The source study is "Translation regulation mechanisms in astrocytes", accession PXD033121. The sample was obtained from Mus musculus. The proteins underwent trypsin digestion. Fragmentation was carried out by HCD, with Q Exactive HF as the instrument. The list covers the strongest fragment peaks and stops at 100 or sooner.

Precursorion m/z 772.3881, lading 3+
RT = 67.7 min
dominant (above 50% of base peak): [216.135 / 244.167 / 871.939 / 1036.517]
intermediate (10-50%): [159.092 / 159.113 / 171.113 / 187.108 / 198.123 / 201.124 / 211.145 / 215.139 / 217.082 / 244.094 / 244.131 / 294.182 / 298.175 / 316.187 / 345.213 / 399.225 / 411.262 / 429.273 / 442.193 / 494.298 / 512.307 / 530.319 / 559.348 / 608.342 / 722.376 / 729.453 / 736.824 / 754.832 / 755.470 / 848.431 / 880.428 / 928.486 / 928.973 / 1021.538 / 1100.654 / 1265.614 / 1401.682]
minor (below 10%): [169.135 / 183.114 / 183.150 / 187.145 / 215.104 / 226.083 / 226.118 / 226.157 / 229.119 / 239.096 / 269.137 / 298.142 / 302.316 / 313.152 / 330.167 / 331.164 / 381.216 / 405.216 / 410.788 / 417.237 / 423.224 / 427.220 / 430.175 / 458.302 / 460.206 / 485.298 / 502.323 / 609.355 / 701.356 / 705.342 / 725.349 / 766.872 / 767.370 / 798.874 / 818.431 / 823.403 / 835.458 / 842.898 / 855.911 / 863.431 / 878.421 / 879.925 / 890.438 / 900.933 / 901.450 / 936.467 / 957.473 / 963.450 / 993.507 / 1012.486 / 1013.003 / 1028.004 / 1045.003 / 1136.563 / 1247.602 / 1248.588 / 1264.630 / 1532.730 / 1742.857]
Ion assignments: 216.135 (a2+), 871.939 (y14++), 1036.517 (y17++), 244.131 (b2+), 159.092 (immonium W), 928.486 (y15++), 1401.682 (y11+), 1021.538 (y8+), 294.182 (y2+), 608.342 (y5+), 722.376 (y6+), 442.193 (b4-H2O+), 1028.004 (y17-NH3++), 1136.563 (y9+), 330.167 (internal SEL), 1532.730 (y12+), 423.224 (y3+), 405.216 (y3-H2O+), 767.370 (y12++ 13C), 863.431 (y14-NH3++), 331.164 (b3+), 1247.602 (y10-NH3+), 460.206 (b4+), 1264.630 (y10+), 1742.857 (y14+), 226.118 (b2-H2O+), 818.431 (y7-NH3+), 701.356 (y11++), 430.175 (internal QDW), 427.220 (internal SELP), 313.152 (b3-H2O+), 766.872 (y12++), 835.458 (y7+), 823.403 (y13++)
Candidate: [+57.0215]-SVSELPIMHQDWLNGKEFK
Conf.: tentative, 60%
Alternatives: none close
Observed mass: 2314.142 Da